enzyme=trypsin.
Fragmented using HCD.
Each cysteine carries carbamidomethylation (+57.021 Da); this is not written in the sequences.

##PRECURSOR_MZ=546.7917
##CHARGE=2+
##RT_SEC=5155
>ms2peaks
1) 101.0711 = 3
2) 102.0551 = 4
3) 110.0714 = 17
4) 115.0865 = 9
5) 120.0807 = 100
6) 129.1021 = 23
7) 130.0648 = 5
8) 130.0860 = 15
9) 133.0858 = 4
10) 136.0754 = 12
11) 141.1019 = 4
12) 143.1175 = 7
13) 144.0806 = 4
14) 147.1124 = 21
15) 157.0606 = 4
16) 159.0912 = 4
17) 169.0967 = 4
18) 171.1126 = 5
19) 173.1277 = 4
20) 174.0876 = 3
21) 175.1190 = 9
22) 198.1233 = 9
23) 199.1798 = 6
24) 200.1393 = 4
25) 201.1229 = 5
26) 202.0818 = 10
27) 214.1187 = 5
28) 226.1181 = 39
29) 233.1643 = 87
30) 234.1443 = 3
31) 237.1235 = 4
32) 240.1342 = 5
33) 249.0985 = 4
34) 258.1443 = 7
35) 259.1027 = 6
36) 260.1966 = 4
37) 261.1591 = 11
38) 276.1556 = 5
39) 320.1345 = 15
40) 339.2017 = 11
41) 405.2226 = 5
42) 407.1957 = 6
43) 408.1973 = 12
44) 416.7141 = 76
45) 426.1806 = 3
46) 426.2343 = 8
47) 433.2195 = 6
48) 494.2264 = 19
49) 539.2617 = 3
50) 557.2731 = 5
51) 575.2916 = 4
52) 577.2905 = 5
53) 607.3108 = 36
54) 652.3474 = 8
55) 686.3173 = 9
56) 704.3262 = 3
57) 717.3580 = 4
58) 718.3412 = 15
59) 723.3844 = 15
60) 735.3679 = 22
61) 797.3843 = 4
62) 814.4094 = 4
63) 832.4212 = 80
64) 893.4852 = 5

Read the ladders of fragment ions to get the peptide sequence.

The precursor, m/z 546.7917 with charge state 2+, has neutral mass 1091.569 Da.

For the y series, read from the C-terminus and start from water plus a proton (19.018):
y1 147.1124: +128.0946 = K
y2 276.1556: +129.0432 = E
y3 407.1957: +131.0401 = M
y4 494.2264: +87.0307 = S
y5 607.3108: +113.0844 = L/I
y6 735.3679: +128.0571 = Q
y7 832.4212: +97.0533 = P
Last y ion to whole peptide (MH+): 260.15 = a gap (could be F + L/I, in either order)

These steps get as far as <gap 260.15>PQLSMEK, leaving the gaps open. L stands for leucine or isoleucine, which have the same mass.

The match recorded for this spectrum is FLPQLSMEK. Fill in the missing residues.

FL weighs 260.152, for the gap of 260.15.
Its calculated mass is 1091.569 Da, and the precursor gives 1091.569.

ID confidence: very high, 99%
Fragment matches: 101.0711 = Q immonium, 102.0551 = E immonium, 120.0807 = F immonium, 129.1021 = y(1)-18, 130.0860 = y(1)-17, 147.1124 = y(1), 173.1277 = internal LS-28, 198.1233 = internal PQ-28, 201.1229 = internal LS, 226.1181 = internal PQ, 233.1643 = a(2), 258.1443 = y(2)-18, 261.1591 = b(2), 276.1556 = y(2), 339.2017 = internal LPQ, 407.1957 = y(3), 408.1973 = y(7)-17^2, 416.7141 = y(7)^2, 426.2343 = internal PQLS, 494.2264 = y(4), 557.2731 = internal PQLSM, 607.3108 = y(5), 686.3173 = internal PQLSME, 717.3580 = y(6)-18, 718.3412 = y(6)-17, 735.3679 = y(6), 814.4094 = y(7)-18, 832.4212 = y(7)
Likely also present: NSGIAGGMFLK [z=2] - 202.0818 = b(2), 259.1027 = b(3), 260.1966 = y(2), 652.3474 = y(6), 723.3844 = y(7), 893.4852 = y(9)